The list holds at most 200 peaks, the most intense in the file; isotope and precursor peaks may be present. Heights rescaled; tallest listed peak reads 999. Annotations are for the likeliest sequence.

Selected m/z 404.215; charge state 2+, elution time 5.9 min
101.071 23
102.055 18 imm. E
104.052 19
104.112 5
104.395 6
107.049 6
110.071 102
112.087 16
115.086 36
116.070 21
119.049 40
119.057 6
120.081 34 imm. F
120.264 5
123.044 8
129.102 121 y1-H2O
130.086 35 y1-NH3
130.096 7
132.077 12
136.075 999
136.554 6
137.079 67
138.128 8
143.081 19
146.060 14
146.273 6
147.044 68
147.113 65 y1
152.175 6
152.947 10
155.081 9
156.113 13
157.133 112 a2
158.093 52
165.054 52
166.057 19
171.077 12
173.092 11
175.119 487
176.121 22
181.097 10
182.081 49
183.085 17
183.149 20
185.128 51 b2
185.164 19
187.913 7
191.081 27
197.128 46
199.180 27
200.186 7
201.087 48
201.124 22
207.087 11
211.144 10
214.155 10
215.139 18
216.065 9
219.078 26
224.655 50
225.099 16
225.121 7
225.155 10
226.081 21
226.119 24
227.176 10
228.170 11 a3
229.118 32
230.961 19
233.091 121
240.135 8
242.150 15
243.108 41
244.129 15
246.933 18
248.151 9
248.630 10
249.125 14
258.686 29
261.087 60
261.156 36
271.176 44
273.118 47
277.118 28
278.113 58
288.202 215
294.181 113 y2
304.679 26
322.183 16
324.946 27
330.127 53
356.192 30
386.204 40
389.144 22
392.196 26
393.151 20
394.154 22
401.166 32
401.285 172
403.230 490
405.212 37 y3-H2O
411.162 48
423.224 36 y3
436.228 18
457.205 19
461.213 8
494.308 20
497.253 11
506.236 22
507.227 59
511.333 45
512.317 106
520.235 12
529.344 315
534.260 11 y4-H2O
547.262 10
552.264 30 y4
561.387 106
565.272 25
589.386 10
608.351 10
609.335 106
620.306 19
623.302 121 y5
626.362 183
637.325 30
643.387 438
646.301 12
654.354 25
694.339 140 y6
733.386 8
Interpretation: LAAEEFK (0.55); IAAEEFK (0.35)

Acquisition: Peptides were generated by digestion with trypsin. The mass spectrometer was Orbitrap Fusion Lumos.